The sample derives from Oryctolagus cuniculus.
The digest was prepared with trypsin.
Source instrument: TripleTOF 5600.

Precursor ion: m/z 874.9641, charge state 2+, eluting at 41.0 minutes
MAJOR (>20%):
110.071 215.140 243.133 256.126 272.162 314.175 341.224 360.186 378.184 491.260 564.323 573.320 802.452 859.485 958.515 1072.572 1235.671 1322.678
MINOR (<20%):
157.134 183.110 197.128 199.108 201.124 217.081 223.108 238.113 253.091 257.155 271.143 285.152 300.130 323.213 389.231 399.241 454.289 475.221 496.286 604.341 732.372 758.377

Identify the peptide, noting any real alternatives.
1. ELAISYGGVGPTIIC(cam)AK (very strong, 99%)

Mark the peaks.
y3 (378.18) | y4 (491.26) | y5 (604.34) | y7 (802.45) | y8 (859.49) | y11 (1072.57) | y13 (1322.68) | b2 (243.13) | b3 (314.18) | y2-17 (201.12) | b5-18 (496.29) | a2 (215.14) | internal PT (199.11) | internal AIS (272.16)